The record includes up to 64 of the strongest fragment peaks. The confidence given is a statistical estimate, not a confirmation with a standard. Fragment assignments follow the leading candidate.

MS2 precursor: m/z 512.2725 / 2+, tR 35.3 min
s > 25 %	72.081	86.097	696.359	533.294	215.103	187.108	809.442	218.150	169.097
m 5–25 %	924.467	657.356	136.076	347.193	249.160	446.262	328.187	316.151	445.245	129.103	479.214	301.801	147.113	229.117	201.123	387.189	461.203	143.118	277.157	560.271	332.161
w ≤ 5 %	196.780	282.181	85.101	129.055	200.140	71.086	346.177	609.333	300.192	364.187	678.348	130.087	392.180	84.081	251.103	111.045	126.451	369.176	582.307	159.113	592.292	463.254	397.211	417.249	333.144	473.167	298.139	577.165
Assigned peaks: 147.11 = y1 +K, 218.15 = y2 +A, 347.19 = y3 +E, 446.26 = y4 +V, 533.29 = y5 +S, 696.36 = y6 +Y, 809.44 = y7 +L, 924.47 = y8 +D, 215.10 = b2 +VD, 328.19 = b3 +L, 129.10 = y1-18, 130.09 = y1-17, 200.14 = y2-18, 201.12 = y2-17, 678.35 = y6-18, 560.27 = b5-18, 187.11 = a2, 300.19 = a3, 229.12 = int. DL, 249.16 = int. LY-28, 251.10 = int. YS, 277.16 = int. LY, 298.14 = int. SVE-18, 316.15 = int. SVE, 346.18 = int. LYS-18, 364.19 = int. LYS, 387.19 = int. SVEA, 392.18 = int. DLY, 463.25 = int. LYSV, 479.21 = int. DLYS, 72.08 = imm(V), 84.08 = imm(K-17), 86.10 = imm(L/I), 136.08 = imm(Y)
Putative IDs: {"VDLYSVEAK": "99%"}
Elemental formula: C46H74N10O16; Precursor error: +2.0 ppm; Bonds covered: 8 of 8; Measured neutral mass: 1022.530 Da; Order taken from the database: none

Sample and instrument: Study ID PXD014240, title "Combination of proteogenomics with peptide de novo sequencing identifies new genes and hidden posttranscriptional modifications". The origin of the sample is Sordaria macrospora. Conditions of this sample: strain: R19027 (wild type); genotype: wild type; genome: PRJNA391581; material: mycelium; time: 7 days; medium: BMM liquid medium; method: trypsin digestion, pH 8. The protease here was trypsin.